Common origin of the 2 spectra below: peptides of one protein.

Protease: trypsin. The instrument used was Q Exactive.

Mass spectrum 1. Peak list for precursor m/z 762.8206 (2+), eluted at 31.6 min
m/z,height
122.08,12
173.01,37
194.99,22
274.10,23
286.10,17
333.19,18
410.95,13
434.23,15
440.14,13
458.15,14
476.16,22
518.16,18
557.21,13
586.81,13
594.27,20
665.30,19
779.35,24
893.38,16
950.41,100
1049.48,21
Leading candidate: DSTGDVGNNAC(+57.02)TGTR 99%
Assigned peaks: 274.10 [TGD internal], 286.10 [b3-H2O], 333.19 [y3], 434.23 [y4], 458.15 [b5-H2O], 476.16 [b5], 594.27 [y5], 665.30 [y6], 779.35 [y7], 893.38 [y8], 950.41 [y9], 1049.48 [y10]

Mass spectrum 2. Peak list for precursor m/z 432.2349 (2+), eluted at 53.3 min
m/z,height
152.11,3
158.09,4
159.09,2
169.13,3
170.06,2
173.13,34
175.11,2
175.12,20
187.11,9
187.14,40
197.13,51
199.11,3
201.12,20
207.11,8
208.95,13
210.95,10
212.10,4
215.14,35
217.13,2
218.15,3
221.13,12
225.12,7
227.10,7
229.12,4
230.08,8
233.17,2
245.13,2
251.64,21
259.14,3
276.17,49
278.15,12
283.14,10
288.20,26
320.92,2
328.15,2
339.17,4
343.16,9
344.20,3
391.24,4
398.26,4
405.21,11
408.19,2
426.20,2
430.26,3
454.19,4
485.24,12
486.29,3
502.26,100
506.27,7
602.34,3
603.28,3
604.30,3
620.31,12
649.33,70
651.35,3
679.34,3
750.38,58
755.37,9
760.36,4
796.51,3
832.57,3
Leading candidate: ITFPETR 99%
Assigned peaks: 158.09 [y1-NH3], 175.12 [y1], 187.14 [a2], 197.13 [b2-H2O], 199.11 [PE-CO internal], 215.14 [b2], 217.13 [FP-CO internal], 227.10 [PE internal], 245.13 [FP internal], 251.64 [y4++], 259.14 [y2-NH3], 276.17 [y2], 328.15 [PET internal], 344.20 [b3-H2O], 405.21 [y3], 485.24 [y4-NH3], 502.26 [y4], 649.33 [y5], 750.38 [y6]

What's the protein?
DUF7640 domain-containing protein (THAPSDRAFT_8219, B8C8R2, Thalassiosira pseudonana).

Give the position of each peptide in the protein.
ITFPETR (438-444), DSTGDVGNNACTGTR (592-606).

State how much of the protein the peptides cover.
The covered part amounts to 22 of 1095 residues (2%).